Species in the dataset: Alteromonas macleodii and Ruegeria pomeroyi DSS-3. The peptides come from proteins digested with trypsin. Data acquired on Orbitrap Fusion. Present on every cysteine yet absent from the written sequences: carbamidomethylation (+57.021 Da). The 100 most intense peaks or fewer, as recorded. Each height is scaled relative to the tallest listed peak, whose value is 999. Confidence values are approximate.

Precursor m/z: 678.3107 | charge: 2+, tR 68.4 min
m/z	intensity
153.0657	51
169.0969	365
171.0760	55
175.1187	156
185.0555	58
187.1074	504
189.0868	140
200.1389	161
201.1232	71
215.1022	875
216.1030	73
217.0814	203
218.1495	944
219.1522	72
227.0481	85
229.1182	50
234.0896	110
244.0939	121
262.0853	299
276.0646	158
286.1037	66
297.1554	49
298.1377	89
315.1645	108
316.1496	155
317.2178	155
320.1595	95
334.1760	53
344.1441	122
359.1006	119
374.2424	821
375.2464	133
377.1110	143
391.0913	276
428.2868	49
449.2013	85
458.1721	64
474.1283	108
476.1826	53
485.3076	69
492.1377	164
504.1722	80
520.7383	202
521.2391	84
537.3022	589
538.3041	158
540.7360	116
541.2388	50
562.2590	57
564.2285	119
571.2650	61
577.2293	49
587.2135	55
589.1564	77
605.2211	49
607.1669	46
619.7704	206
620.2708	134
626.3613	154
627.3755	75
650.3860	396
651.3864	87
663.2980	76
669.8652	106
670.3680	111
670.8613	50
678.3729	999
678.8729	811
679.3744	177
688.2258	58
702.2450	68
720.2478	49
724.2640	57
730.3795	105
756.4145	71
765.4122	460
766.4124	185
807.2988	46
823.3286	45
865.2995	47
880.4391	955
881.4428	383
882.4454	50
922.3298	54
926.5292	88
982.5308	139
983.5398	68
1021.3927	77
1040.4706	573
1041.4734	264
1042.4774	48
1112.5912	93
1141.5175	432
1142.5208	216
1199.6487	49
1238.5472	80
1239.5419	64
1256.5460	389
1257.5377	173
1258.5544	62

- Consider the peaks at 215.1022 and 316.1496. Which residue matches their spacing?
  The spacing of 101.0474 matches threonine (T), whose residue mass is 101.0477.

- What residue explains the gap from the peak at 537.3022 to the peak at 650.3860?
  The difference is 113.0838, which corresponds to leucine or isoleucine (L/I), residue mass 113.0841.

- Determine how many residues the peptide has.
  The peptide has 12 residues.

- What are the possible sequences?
  VDTCDDLYGVAK
Match confidence: near certain

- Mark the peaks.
  880.4391 y8, 218.1495 y2, 215.1022 b2, 374.2424 y4, 537.3022 y5, 1040.4706 y9, 187.1074 a2, 765.4122 y7, 1141.5175 y10, 650.3860 y6, 1256.5460 y11, 881.4428 y8+i, 262.0853 int TC, 391.0913 int CDD, 1041.4734 y9+i, 1142.5208 y10+i, 619.7704 y11-H2O(2+), 217.0814 int DT, 520.7383 y9(2+), 766.4124 y7+i, 492.1377 int DTCD, 200.1389 y2-H2O, 276.0646 int CD, 538.3041 y5+i, 316.1496 b3, 317.2178 y3, 377.1110 int DTC, 189.0868 int DT-CO, 620.2708 y11-H2O(2+)+i, 375.2464 y4+i, 344.1441 int DDL, 359.1006 int DTC-H2O, 234.0896 int TC-CO, 320.1595 int YGV, 298.1377 b3-H2O, 651.3864 y6+i, 449.2013 int DLYG, 521.2391 y9(2+)+i, 504.1722 int CDDL, 1021.3927 b9-H2O, 216.1030 b2+i, 219.1522 y2+i, 201.1232 y2-NH3, 458.1721 b4-H2O, 571.2650 y10(2+), 688.2258 b6-H2O, 562.2590 y10-H2O(2+), 476.1826 b4, 334.1760 int LYG, 229.1182 int DL, 882.4454 y8+2i, 1042.4774 y9+2i
Further peaks fit a co-eluting peptide: DQGEGLEAAGPLAK, charge 2, m/z 678.34; its peaks: 244.0939 b2, 428.2868 y4, 485.3076 y5, 926.5292 y10, 1112.5912 y12